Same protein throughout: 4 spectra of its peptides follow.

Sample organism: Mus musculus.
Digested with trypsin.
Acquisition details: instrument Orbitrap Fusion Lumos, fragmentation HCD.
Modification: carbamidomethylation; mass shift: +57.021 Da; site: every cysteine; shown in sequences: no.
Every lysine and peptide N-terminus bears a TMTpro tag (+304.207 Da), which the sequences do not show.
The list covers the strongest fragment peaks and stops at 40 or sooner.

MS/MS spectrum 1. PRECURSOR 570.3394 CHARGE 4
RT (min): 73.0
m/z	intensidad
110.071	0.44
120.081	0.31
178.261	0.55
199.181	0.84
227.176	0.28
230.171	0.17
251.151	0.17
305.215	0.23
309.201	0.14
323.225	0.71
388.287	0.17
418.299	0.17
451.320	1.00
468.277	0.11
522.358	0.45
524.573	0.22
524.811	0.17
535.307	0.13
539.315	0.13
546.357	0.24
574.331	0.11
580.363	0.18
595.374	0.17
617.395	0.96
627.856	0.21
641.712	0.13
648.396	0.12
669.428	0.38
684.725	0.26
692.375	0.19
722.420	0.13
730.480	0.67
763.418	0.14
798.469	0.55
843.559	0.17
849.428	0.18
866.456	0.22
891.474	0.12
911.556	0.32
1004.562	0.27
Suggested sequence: LLETIDQLHLEFAK
Assignment confidence: 0.99
Interpreted peaks: 451.320 = y1, 522.358 = y2, 669.428 = y3, 798.469 = y4, 911.556 = y5, 524.811 = y6^2, 418.299 = b1, 110.071 = H immonium, 120.081 = F immonium, 305.215 = cleaved tag

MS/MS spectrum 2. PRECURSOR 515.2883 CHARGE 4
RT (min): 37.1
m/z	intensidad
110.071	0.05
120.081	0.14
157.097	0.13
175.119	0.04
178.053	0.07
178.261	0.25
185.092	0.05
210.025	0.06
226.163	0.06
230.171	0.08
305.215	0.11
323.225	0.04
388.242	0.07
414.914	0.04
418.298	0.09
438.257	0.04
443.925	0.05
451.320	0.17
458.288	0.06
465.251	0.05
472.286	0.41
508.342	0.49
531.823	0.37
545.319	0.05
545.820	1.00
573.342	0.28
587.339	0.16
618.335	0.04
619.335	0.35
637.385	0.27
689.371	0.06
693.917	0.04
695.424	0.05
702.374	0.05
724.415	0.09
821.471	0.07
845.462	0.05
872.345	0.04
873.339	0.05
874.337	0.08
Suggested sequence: ISNRPAFM(ox)PSEGK
Assignment confidence: 0.99
Interpreted peaks: 451.320 = y1, 226.163 = y1^2, 508.342 = y2, 637.385 = y3, 724.415 = y4, 821.471 = y5, 418.298 = b1, 388.242 = b4^2, 472.286 = b6^2, 545.820 = b7^2, 619.335 = b8^2, 702.374 = b10-H2O^2, 157.097 = int(PS-CO), 185.092 = int(PS), 120.081 = F immonium, 305.215 = cleaved tag

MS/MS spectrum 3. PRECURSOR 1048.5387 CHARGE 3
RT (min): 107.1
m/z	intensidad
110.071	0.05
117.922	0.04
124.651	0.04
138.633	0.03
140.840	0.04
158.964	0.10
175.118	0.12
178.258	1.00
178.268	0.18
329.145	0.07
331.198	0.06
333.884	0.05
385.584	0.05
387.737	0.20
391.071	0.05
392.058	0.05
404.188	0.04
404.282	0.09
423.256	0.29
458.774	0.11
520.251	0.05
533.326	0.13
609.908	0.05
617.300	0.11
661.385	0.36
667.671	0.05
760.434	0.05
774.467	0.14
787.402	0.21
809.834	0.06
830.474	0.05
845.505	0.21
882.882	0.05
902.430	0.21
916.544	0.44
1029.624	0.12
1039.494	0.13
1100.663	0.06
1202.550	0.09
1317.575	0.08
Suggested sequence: VEQIAAIAQELNELDYHDAVNVNDR
Assignment confidence: 0.99
Interpreted peaks: 175.118 = y1, 404.188 = y3, 617.300 = y5, 787.402 = y7, 902.430 = y8, 1039.494 = y9, 520.251 = y9^2, 1202.550 = y10, 1317.575 = y11, 404.282 = b1, 533.326 = b2, 661.385 = b3, 774.467 = b4, 845.505 = b5, 916.544 = b6, 1029.624 = b7, 1100.663 = b8, 329.145 = int(AQE), 110.071 = H immonium

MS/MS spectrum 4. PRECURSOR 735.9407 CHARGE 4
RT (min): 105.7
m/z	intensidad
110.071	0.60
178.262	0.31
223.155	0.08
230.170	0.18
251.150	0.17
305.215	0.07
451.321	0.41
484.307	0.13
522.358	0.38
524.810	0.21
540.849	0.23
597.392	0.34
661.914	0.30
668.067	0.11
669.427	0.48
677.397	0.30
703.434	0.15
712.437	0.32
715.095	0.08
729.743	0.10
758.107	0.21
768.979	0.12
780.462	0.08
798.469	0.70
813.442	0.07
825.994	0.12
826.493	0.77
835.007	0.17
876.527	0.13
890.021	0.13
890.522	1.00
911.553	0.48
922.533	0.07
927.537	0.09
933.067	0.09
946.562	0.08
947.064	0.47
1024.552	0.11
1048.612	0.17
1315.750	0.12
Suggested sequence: TEKLLETIDQLHLEFAK
Assignment confidence: 0.99
Interpreted peaks: 451.321 = y1, 522.358 = y2, 669.427 = y3, 798.469 = y4, 911.553 = y5, 1048.612 = y6, 524.810 = y6^2, 484.307 = b3^2, 540.849 = b4^2, 597.392 = b5^2, 661.914 = b6^2, 712.437 = b7^2, 768.979 = b8^2, 826.493 = b9^2, 890.522 = b10^2, 947.064 = b11^2, 677.397 = b12^3, 715.095 = b13^3, 758.107 = b14^3, 780.462 = y4-H2O, 703.434 = b7-H2O^2, 223.155 = int(LH-CO), 251.150 = int(LH), 110.071 = H immonium, 305.215 = cleaved tag

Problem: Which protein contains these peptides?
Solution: Alpha-actinin-2 (Actn2, Q9JI91).

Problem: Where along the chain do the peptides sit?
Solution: ISNRPAFMPSEGK (354-366), VEQIAAIAQELNELDYHDAVNVNDR (458-482), TEKLLETIDQLHLEFAK (507-523), LLETIDQLHLEFAK (510-523).

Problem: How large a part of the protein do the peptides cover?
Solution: 6% (55 of 894 residues).